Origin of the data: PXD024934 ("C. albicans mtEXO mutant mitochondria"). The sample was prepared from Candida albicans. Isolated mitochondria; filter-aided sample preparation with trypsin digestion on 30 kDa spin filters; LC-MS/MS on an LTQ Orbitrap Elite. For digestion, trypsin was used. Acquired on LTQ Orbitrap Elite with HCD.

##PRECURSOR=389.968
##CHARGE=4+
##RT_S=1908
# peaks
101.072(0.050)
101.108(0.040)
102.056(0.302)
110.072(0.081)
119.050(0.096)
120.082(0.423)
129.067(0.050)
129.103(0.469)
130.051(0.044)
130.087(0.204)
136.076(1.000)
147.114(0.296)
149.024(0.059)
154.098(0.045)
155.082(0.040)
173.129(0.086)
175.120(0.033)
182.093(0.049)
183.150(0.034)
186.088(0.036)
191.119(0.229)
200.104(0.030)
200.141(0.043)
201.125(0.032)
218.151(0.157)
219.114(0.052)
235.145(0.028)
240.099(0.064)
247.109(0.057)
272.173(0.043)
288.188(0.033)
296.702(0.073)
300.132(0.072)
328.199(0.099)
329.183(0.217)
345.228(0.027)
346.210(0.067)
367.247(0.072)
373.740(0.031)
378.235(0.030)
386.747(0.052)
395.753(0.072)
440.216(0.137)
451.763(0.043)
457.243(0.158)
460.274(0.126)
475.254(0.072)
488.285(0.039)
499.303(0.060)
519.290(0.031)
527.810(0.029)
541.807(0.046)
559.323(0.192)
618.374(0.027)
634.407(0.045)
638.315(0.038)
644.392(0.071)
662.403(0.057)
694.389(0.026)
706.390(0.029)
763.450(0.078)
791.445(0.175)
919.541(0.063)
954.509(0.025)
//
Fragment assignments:
* 147.114 = y1
* 218.151 = y2
* 346.210 = y3
* 475.254 = y4
* 638.315 = y5
* 296.702 = b5++
* 345.228 = b6++
* 395.753 = b7++
* 919.541 = b8
* 460.274 = b8++
* 541.807 = b9++
* 129.103 = y1-H2O
* 130.087 = y1-NH3
* 200.141 = y2-H2O
* 201.125 = y2-NH3
* 328.199 = y3-H2O
* 329.183 = y3-NH3
* 457.243 = y4-H2O
* 288.188 = b5-NH3++
* 386.747 = b7-H2O++
* 451.763 = b8-NH3++
* 101.108 = a1
* 200.104 = int. QA
* 367.247 = int. PIR
* 662.403 = int. PIRPPT
* 101.072 = Q immonium
* 102.056 = E immonium
* 136.076 = Y immonium
First choice: KPIRPPTEYEQAK (confidence 99%)
PTMs: none | Theoretical neutral mass: 1555.8358 Da | Bond coverage: 8 of 12 | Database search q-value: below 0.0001 | From protein: Mitochondrial 37S ribosomal protein PET123 (CAALFM_C600550WA, Q59NG6) | Protein's organism: Candida albicans | Residues the ladder does not order: K1-P5